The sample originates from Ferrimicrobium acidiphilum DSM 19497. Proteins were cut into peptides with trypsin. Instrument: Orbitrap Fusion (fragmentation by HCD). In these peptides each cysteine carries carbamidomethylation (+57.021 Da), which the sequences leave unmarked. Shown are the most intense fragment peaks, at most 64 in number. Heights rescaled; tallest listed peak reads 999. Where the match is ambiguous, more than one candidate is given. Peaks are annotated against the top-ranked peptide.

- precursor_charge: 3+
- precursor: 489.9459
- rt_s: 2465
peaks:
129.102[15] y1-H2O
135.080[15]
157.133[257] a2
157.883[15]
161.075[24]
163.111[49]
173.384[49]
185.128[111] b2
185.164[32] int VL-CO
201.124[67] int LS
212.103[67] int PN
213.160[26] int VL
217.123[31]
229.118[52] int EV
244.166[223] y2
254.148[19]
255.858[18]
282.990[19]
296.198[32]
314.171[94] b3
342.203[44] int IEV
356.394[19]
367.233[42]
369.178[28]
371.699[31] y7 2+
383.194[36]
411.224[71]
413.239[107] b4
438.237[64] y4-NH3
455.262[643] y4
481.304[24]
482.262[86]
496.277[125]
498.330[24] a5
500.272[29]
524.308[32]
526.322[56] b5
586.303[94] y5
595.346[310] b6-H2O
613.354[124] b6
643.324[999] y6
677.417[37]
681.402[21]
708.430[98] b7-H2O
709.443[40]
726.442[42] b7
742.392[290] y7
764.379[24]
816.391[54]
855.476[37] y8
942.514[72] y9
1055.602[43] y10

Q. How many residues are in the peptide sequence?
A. Residues: 14.

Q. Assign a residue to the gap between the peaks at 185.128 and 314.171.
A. gap=129.043; residue=glutamate (E); residue mass=129.043

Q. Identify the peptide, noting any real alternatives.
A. AIEVLSLVGMPNPK (prob. 99%)

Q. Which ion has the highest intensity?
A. That's y6 at m/z 643.324, in other words the last 6 residues (GMPNPK), charge 1+.

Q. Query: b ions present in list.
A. b2, b3, b4, b5, b6 and b7.

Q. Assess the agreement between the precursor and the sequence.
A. Compared with the calculated m/z (489.9462), the error amounts to -0.6 ppm.